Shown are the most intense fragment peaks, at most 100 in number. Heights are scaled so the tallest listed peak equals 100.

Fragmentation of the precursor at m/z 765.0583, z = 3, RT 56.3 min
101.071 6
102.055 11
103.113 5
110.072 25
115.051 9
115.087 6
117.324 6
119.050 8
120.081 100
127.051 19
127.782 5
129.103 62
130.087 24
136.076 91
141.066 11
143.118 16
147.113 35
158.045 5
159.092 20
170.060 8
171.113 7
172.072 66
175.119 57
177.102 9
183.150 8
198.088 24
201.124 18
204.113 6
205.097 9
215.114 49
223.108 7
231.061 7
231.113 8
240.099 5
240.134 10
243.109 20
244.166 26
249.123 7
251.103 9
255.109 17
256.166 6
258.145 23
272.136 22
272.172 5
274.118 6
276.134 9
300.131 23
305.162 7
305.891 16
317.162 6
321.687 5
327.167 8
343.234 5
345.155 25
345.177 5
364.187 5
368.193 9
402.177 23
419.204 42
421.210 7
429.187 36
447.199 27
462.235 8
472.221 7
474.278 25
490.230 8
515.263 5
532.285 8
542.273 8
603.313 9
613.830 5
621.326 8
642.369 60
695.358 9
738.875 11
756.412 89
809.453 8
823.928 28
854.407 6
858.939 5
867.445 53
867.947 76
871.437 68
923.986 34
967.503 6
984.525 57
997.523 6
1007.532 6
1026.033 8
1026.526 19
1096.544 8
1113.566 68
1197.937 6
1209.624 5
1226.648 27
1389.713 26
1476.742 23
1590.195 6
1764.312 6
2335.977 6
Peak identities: 102.055 (imm(E)), 115.051 (b2), 120.081 (imm(F)), 136.076 (imm(Y)), 143.118 (internal GL-CO), 171.113 (internal GL), 172.072 (b3), 175.119 (y1), 177.102 (internal GF-CO), 201.124 (internal IS), 205.097 (internal GF), 215.114 (a4), 223.108 (internal SY-CO), 240.134 (internal ISG-H2O), 243.109 (b4), 251.103 (internal SY), 258.145 (internal ISG), 272.136 (a5), 276.134 (internal AGF), 300.131 (b5), 321.687 (y6^2), 345.177 (internal SGLS), 364.187 (internal LSY), 419.204 (a6), 421.210 (internal GLSY), 429.187 (b6-H2O), 447.199 (b6), 474.278 (y4), 542.273 (b7-H2O), 613.830 (y11^2), 642.369 (y6), 695.358 (y12^2), 738.875 (y13^2), 756.412 (y7), 823.928 (y15^2), 854.407 (y8-NH3), 858.939 (y16-NH3^2), 867.445 (y16^2), 867.947 (y16^2 13C), 871.437 (y8), 923.986 (y17^2), 967.503 (y9-NH3), 984.525 (y9), 997.523 (y18^2), 1026.033 (y19^2), 1096.544 (y10-NH3), 1113.566 (y10), 1209.624 (y11-NH3), 1226.648 (y11), 1389.713 (y12), 1476.742 (y13)
Candidate peptides:
1. GGGAGFISGLSYLELDNPAGNKR (99%)
Precursor mass error: +1.4 ppm; Intensity explained: 71%; Bonds covered: 17 of 22; Taxon: Homo sapiens; Measured neutral mass: 2292.153 Da

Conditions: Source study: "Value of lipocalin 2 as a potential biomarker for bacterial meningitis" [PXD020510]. Derived from Homo sapiens. Recorded for this sample: material: cerebrospinal fluid. Digestion enzyme: trypsin. Instrument | Q Exactive HF.